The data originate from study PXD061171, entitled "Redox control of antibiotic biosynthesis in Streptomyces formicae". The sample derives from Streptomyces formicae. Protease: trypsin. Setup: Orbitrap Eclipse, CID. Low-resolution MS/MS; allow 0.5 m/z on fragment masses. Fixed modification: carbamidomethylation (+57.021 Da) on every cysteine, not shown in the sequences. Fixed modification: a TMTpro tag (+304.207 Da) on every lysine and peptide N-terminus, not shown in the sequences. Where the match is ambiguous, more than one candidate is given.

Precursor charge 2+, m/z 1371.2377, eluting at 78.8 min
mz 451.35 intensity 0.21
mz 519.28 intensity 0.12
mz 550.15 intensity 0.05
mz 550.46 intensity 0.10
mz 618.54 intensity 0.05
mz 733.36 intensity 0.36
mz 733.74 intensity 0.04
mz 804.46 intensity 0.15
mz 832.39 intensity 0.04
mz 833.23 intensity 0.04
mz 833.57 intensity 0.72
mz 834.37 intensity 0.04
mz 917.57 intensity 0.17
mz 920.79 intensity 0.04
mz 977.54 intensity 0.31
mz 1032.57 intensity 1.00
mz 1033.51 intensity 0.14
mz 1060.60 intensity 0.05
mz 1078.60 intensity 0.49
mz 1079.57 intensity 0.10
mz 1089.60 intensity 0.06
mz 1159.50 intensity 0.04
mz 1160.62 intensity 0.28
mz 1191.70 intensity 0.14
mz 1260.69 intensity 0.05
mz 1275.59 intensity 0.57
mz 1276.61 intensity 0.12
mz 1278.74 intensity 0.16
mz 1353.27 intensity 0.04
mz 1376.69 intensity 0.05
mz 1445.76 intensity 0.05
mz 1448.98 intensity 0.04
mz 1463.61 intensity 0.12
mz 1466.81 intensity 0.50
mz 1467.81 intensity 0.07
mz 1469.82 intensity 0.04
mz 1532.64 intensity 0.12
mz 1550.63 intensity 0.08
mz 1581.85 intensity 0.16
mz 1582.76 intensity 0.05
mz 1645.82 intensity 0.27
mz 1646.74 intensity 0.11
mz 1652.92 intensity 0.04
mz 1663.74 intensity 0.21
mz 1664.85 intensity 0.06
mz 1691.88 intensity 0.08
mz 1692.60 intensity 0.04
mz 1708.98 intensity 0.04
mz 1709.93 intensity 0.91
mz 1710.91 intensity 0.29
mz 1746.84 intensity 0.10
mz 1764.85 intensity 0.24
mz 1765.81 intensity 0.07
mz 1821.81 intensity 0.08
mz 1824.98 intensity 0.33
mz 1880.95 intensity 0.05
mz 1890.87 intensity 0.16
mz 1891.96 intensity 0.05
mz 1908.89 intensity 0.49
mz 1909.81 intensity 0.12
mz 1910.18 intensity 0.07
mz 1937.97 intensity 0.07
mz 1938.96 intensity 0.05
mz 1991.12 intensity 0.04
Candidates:
1) VDVDALDGADTSSITGSPSVVK (99%)
Explained intensity: 95%
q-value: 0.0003
Taxon: Streptomyces formicae
Neutral mass: 2740.461 Da
Order taken from the database: V1-D2, P18-V20
Labelled peaks: 451.35 = y1, 519.28 = b2, 550.46 = y2, 618.54 = b3, 733.36 = b4, 804.46 = b5, 833.57 = y5, 917.57 = b6, 977.54 = y7, 1032.57 = b7, 1033.51 = b7 iso1, 1060.60 = y8-H2O, 1078.60 = y8, 1079.57 = y8 iso1, 1089.60 = b8, 1160.62 = b9, 1191.70 = y9, 1260.69 = y10-H2O, 1275.59 = b10, 1276.61 = b10 iso1, 1278.74 = y10, 1376.69 = b11, 1445.76 = b12-H2O, 1463.61 = b12, 1466.81 = y12, 1467.81 = y12 iso1, 1532.64 = b13-H2O, 1550.63 = b13, 1581.85 = y13, 1582.76 = y13 iso1, 1645.82 = b14-H2O, 1646.74 = b14-H2O iso1, 1652.92 = y14, 1663.74 = b14, 1664.85 = b14 iso1, 1691.88 = y15-H2O, 1709.93 = y15, 1710.91 = y15 iso1, 1746.84 = b15-H2O, 1764.85 = b15, 1765.81 = b15 iso1, 1821.81 = b16, 1824.98 = y16, 1880.95 = a17, 1890.87 = b17-H2O, 1891.96 = b17-H2O iso1, 1908.89 = b17, 1909.81 = b17 iso1, 1937.97 = y17, 1938.96 = y17 iso1, 1991.12 = y18-H2O